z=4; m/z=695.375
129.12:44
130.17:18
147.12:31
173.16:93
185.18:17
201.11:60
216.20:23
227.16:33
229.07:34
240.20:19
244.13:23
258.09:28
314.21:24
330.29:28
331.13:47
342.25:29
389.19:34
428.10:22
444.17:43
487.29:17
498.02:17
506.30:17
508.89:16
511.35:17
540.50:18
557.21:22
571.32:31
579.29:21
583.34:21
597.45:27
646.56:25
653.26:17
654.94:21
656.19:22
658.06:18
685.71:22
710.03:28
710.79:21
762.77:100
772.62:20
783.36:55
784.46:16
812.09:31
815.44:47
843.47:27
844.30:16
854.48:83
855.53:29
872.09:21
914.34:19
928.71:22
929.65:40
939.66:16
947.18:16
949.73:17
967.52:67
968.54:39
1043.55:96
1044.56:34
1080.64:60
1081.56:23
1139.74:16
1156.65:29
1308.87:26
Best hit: SIEKLEDLDLVSQDLLIAHAGELEK (99%)
Mods: none
Calculated mass: 2777.4699 Da
Matched intensity: 61%
Cleavages seen: 15 of 24
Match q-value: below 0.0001
Order taken from the database: S1-I2, K4-L5, E6-D7, L8-D9, S12-Q13, H19-E22, L23-E24
Peaks accounted for: y1-H2O (129.12), y1 (147.12), a2 (173.16), b2 (201.11), y2-H2O (258.09), b3 (330.29), y3 (389.19), y14+++ (508.89), y5-H2O (557.21), b5 (571.32), b10++ or y16+++ (579.29), y11++ (597.45), y12++ (654.94), y13-H2O++ (710.03), y14++ (762.77), y7 (783.36), y7 13C (784.46), y15++ (812.09), b7 (815.44), y8 (854.48), y8 13C (855.53), y9 (967.52), y9 13C (968.54), b9 (1043.55), b9 13C (1044.56), y10 (1080.64), y10 13C (1081.56), b10 (1156.65), y12 (1308.87)

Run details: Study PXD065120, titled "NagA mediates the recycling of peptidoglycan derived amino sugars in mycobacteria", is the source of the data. organism=Mycolicibacterium smegmatis. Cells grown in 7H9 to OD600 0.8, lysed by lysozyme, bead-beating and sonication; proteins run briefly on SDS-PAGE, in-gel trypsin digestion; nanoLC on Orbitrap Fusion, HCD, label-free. Recorded for this sample: material: whole cells; medium: Middlebrook 7H9; time: mid-exponential phase (OD600 0.8); genotype: wild type. Protein digestion was performed with trypsin. Data were collected on Orbitrap Fusion. Expect fragment mass errors of up to 0.5 m/z.